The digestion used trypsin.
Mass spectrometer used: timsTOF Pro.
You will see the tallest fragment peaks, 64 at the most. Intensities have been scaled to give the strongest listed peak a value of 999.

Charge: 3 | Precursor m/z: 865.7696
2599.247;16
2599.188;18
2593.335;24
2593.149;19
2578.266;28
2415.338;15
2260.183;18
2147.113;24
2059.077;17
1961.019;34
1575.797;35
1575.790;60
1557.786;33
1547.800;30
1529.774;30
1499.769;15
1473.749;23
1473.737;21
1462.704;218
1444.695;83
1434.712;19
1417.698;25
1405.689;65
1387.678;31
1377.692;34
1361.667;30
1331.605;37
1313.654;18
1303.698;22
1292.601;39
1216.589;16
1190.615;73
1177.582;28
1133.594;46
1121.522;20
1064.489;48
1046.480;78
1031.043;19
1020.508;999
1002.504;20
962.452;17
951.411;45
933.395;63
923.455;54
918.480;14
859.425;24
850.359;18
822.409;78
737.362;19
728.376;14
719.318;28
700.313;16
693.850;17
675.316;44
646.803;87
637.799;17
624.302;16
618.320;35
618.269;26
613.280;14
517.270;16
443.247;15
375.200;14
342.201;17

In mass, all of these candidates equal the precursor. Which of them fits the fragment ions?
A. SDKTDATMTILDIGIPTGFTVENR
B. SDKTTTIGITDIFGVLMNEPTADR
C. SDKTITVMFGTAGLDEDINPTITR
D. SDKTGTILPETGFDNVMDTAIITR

Choice A, SDKTDATMTILDIGIPTGFTVENR. Counting the matched b and y ions gives 19 for A, 3 for B, 0 for C and 2 for D.

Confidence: very high
Fragment matches:
1020.508: y9
1462.704: b14
646.803: b12^2
1444.695: b14-H2O
1046.480: b10-H2O
822.409: y7
1190.615: y11
1405.689: b13
933.395: b9-H2O
1575.790: b15
923.455: y8
1064.489: b10
1133.594: y10
951.411: b9
1292.601: b12
618.320: y5
1377.692: a13
1557.786: b15-H2O
1387.678: b13-H2O
1547.800: a15
719.318: b7
1177.582: b11
618.269: b6
1303.698: y12
1002.504: y9-H2O
1434.712: a14
850.359: b8
637.799: b12-H2O^2
342.201: internal-ILD
517.270: y4
443.247: internal-TILD